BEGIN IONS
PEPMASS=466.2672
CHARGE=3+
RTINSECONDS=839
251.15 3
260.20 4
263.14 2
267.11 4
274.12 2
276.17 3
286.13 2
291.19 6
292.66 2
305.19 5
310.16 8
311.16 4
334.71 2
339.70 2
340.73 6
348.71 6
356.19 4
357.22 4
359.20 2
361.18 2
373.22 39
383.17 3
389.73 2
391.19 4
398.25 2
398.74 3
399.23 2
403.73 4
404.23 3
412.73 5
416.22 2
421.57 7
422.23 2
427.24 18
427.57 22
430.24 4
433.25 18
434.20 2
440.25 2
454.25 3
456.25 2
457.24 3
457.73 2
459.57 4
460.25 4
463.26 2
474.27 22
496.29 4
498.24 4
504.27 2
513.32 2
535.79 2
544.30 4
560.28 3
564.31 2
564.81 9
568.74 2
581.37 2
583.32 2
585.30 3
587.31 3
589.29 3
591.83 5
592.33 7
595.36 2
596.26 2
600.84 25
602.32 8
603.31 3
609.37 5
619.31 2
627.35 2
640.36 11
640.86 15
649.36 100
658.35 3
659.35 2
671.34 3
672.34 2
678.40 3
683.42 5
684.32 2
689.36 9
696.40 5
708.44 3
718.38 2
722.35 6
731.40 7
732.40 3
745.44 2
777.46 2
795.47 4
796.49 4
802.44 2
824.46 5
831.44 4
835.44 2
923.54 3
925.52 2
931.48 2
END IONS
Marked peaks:
m/z 276.17: y2 +TR
m/z 373.22: y3 +P
m/z 474.27: y4 +T
m/z 602.32: y5 +Q
m/z 689.36: y6 +S
m/z 802.44: y7 +I
m/z 931.48: y8 +E
m/z 544.30: y9 2+ +R
m/z 600.84: y10 2+ +L
m/z 649.36: y11 2+ +P
m/z 433.25: y11 3+
m/z 595.36: b5
m/z 708.44: b6 +I
m/z 795.47: b7 +S
m/z 923.54: b8 +Q
m/z 356.19: y3-NH3
m/z 456.25: y4-H2O
m/z 457.24: y4-NH3
m/z 585.30: y5-NH3
m/z 292.66: y5-H2O 2+
m/z 671.34: y6-H2O
m/z 672.34: y6-NH3
m/z 457.73: y8-NH3 2+
m/z 535.79: y9-NH3 2+
m/z 591.83: y10-H2O 2+
m/z 592.33: y10-NH3 2+
m/z 640.36: y11-H2O 2+
m/z 640.86: y11-NH3 2+
m/z 777.46: b7-H2O
m/z 389.73: b7-NH3 2+
m/z 399.23: LRE internal
m/z 496.29: PLRE internal
m/z 609.37: PLREI internal
m/z 696.40: PLREIS internal
Candidate: VPLREISQTPTR, 99%
Mods: none; Theoretical neutral mass: 1395.7834 Da; Mass error: -2.6 ppm; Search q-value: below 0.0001; Order not fixed by the main ion series: T11-R12

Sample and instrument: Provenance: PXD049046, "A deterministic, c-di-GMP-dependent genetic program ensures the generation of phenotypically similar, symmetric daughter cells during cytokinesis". The analysed material came from Myxococcus xanthus. Sample conditions: material: cells; treatment: biotin 100 µM and cephalexin 35 µg/ml; time: 4 h; medium: 1% CTT liquid medium; extract: streptavidin enrichment of biotinylated proteins, on-bead tryptic digest. Proteins were cut into peptides with trypsin. Mass spectrometer: Orbitrap Exploris 480. Fragmentation method: HCD.